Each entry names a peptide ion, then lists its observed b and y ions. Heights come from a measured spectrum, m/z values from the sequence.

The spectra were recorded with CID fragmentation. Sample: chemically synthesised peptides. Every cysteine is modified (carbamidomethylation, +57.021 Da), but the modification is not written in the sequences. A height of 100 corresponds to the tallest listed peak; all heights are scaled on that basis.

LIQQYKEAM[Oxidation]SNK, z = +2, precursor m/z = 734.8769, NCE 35
```
348.188/27.3 (y3)
355.234/27.3 (b3)
483.293/18.2 (b4)
495.223/18.2 (y4)
566.260/54.5 (y5)
604.803/45.5 (b10²⁺)
621.793/100.0 (y10²⁺)
646.356/54.5 (b5)
678.335/45.5 (y11²⁺)
695.303/100.0 (y6)
823.398/90.9 (y7)
903.493/36.4 (b7)
974.531/27.3 (b8)
986.461/90.9 (y8)
1114.520/54.5 (y9)
1121.566/27.3 (b9)
1208.598/9.1 (b10)
1242.578/27.3 (y10)
1322.641/9.1 (b11)
```

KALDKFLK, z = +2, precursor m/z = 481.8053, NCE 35
```
147.113/4.0 (y1)
200.139/8.0 (b2)
260.197/8.0 (y2)
313.223/4.0 (b3)
382.239/4.0 (y6²⁺)
407.265/12.0 (y3)
408.753/8.0 (b7²⁺)
417.758/32.0 (y7²⁺)
428.250/40.0 (b4)
535.360/48.0 (y4)
556.345/12.0 (b5)
650.387/12.0 (y5)
703.414/4.0 (b6)
763.471/36.0 (y6)
816.498/48.0 (b7)
834.508/100.0 (y7)
```

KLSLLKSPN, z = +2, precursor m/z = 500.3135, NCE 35
```
230.114/15.0 (y2)
242.186/19.0 (b2)
317.146/11.0 (y3)
329.218/2.0 (b3)
379.724/11.0 (y7²⁺)
385.760/1.0 (b7²⁺)
434.287/7.0 (b8²⁺)
436.266/4.0 (y8²⁺)
442.302/11.0 (b4)
445.241/11.0 (y4)
555.386/11.0 (b5)
558.325/12.0 (y5)
671.409/5.0 (y6)
683.481/16.0 (b6)
758.441/100.0 (y7)
770.513/9.0 (b7)
867.566/2.0 (b8)
871.525/29.0 (y8)
```

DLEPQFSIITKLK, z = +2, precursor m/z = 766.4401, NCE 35
```
229.118/2.0 (b2)
358.161/2.0 (b3)
388.292/1.0 (y3)
489.340/4.0 (y4)
539.337/1.0 (y9²⁺)
587.863/100.0 (y10²⁺)
602.424/4.0 (y5)
652.385/8.0 (y11²⁺)
708.927/12.0 (y12²⁺)
715.508/3.0 (y6)
730.341/3.0 (b6)
802.540/8.0 (y7)
930.457/1.0 (b8)
949.608/11.0 (y8)
1043.541/1.0 (b9)
1077.667/2.0 (y9)
1174.719/29.0 (y10)
1303.762/1.0 (y11)
1385.767/2.0 (b12)
```

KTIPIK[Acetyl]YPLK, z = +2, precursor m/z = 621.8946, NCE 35
```
230.150/3.0 (b2)
260.197/1.0 (y2)
343.234/11.0 (b3)
345.713/5.0 (y5²⁺)
357.250/7.0 (y3)
362.242/1.0 (b6²⁺)
402.255/1.0 (y6²⁺)
440.287/2.0 (b4)
443.773/2.0 (b7²⁺)
450.781/13.0 (y7²⁺)
492.300/3.0 (b8²⁺)
507.323/8.0 (y8²⁺)
520.313/14.0 (y4)
548.842/4.0 (b9²⁺)
553.371/3.0 (b5)
557.847/5.0 (y9²⁺)
690.419/5.0 (y5)
723.476/4.0 (b6)
803.503/5.0 (y6)
886.540/8.0 (b7)
900.555/100.0 (y7)
983.592/2.0 (b8)
1013.639/16.0 (y8)
1096.677/16.0 (b9)
1114.687/32.0 (y9)
```

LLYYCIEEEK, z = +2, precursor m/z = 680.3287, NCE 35
```
227.175/14.0 (b2)
276.155/3.0 (y2)
390.239/15.0 (b3)
405.198/8.0 (y3)
534.241/12.0 (y4)
553.302/5.0 (b4)
567.245/68.0 (y8²⁺)
623.787/6.0 (y9²⁺)
647.325/10.0 (y5)
713.333/4.0 (b5)
807.355/36.0 (y6)
826.417/7.0 (b6)
955.459/11.0 (b7)
970.419/56.0 (y7)
1084.502/5.0 (b8)
1133.482/100.0 (y8)
1213.545/5.0 (b9)
1246.566/3.0 (y9)
```

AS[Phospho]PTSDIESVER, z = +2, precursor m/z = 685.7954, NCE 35
```
239.043/5.0 (b2)
304.162/13.0 (y2)
366.698/2.0 (y6²⁺)
403.230/7.0 (y3)
424.211/2.0 (y7²⁺)
437.143/3.0 (b4)
467.727/8.0 (y8²⁺)
490.262/36.0 (y4)
518.251/3.0 (y9²⁺)
524.175/5.0 (b5)
566.778/100.0 (y10²⁺)
619.305/65.0 (y5)
639.202/20.0 (b6)
650.277/23.0 (y11²⁺)
732.389/21.0 (y6)
752.286/3.0 (b7)
847.416/23.0 (y7)
881.329/9.0 (b8)
934.448/25.0 (y8)
968.361/2.0 (b9)
1035.495/7.0 (y9)
1067.429/3.0 (b10)
1132.548/17.0 (y10)
1196.472/5.0 (b11)
```

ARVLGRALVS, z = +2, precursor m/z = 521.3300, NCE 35
```
205.118/4.3 (y2)
228.146/13.8 (b2)
327.214/30.9 (b3)
362.732/13.8 (b7²⁺)
389.239/5.3 (y4)
407.761/3.2 (y8²⁺)
419.275/48.9 (b8²⁺)
440.298/9.6 (b4)
468.809/100.0 (b9²⁺)
485.811/10.6 (y9²⁺)
497.319/7.4 (b5)
545.341/2.1 (y5)
602.362/21.3 (y6)
653.421/2.1 (b6)
715.446/24.5 (y7)
814.515/61.7 (y8)
837.542/4.3 (b8)
936.610/2.1 (b9)
```

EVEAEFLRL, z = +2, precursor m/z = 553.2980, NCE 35
```
229.118/9.0 (b2)
288.203/66.0 (y2)
339.203/1.0 (y5²⁺)
358.161/5.0 (b3)
374.721/1.0 (y6²⁺)
401.287/47.0 (y3)
429.198/5.0 (b4)
439.243/13.0 (y7²⁺)
487.751/100.0 (b8²⁺)
488.777/27.0 (y8²⁺)
548.355/71.0 (y4)
677.398/54.0 (y5)
705.309/5.0 (b6)
748.435/31.0 (y6)
818.393/10.0 (b7)
877.478/32.0 (y7)
974.494/9.0 (b8)
```